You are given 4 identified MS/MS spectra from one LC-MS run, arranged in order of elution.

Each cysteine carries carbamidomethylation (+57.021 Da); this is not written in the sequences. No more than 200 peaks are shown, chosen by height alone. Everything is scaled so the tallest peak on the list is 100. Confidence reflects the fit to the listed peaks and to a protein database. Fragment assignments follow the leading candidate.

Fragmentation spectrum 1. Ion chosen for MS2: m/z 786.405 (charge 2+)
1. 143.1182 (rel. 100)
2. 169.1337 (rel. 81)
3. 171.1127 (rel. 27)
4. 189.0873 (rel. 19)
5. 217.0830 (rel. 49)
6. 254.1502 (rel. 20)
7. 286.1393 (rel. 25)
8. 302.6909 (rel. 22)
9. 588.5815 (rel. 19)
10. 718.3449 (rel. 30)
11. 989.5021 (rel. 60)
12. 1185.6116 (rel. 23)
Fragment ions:
| m/z | ion |
|---|---|
| 143.1182 | a2 |
| 171.1127 | b2 |
| 189.0873 | int DT-CO |
| 217.0830 | int DT |
| 254.1502 | int PVG |
| 286.1393 | b3 |
| 718.3449 | y7 |
| 989.5021 | y10 |
| 1185.6116 | y12 |
Top candidate: GIDTPVGTLSGGNQQK
Estimated confidence: fairly confident, 90%
Precursor neutral mass: 1570.795 Da
Residues whose order the peaks leave open: G1-I2, P5-V6, G7-L9, S10-K16

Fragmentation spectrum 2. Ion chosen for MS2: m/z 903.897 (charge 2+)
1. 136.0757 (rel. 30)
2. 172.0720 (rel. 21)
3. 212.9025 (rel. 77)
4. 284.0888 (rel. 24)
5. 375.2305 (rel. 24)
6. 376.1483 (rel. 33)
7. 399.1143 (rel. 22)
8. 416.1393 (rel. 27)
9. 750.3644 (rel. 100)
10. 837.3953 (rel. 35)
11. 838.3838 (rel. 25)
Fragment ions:
| m/z | ion |
|---|---|
| 136.0757 | imm(Y) |
| 172.0720 | b2 |
| 284.0888 | b3-NH3 |
| 376.1483 | int PYD |
| 399.1143 | b4-NH3 |
| 416.1393 | b4 |
| 750.3644 | y6 |
| 837.3953 | y7 |
Top candidate: NGEDMYLFSPYDVEK
Estimated confidence: fairly confident, 90%
Precursor neutral mass: 1805.779 Da
Residues whose order the peaks leave open: N1-G2, E3-D4, M5-F8, P10-K15

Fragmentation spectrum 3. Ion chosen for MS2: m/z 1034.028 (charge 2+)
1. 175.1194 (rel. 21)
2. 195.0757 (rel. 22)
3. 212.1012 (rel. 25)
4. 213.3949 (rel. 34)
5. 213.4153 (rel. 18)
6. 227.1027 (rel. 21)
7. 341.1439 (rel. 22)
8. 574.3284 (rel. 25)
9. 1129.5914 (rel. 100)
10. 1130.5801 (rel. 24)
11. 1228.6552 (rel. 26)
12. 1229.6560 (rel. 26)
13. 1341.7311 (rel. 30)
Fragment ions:
| m/z | ion |
|---|---|
| 175.1194 | y1 |
| 195.0757 | b2-NH3 |
| 212.1012 | b2 |
| 227.1027 | int PE |
| 341.1439 | b3 |
| 574.3284 | y5 |
| 1129.5914 | y11 |
| 1228.6552 | y12 |
| 1229.6560 | y12 isotope |
| 1341.7311 | y13 |
Top candidate: NPEADAQLVAQGVAEQLSAR
Estimated confidence: fairly confident, 90%
Protein: Small ribosomal subunit protein uS3 (rpsC, A0A2T7WQT6)
Precursor neutral mass: 2066.041 Da
Residues whose order the peaks leave open: N1-P2, A4-Q7, A10-E15, Q16-A19

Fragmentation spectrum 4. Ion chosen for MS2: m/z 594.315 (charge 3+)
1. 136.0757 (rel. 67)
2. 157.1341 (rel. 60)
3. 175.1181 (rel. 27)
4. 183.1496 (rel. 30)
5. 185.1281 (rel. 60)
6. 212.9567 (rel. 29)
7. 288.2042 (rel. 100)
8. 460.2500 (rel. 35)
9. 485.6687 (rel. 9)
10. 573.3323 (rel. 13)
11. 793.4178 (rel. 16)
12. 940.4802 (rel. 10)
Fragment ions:
| m/z | ion |
|---|---|
| 136.0757 | imm(Y) |
| 157.1341 | a2 |
| 175.1181 | y1 |
| 185.1281 | b2 |
| 288.2042 | y2 |
| 460.2500 | y4 |
| 573.3323 | y5 |
| 793.4178 | y7 |
| 940.4802 | y8 |
Top candidate: ALVPLSEMFGYIGDLR
Estimated confidence: fairly confident, 90%
Precursor neutral mass: 1779.923 Da
Residues whose order the peaks leave open: A1-L2, V3-M8, G10-Y11, G13-D14

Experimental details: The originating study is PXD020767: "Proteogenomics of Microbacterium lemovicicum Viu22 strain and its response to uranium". This sample is of Microbacterium sp. LEw-1055 origin. The sample: strain: Viu22. Proteolysis was carried out with trypsin. For these measurements the instrument was Q Exactive HF.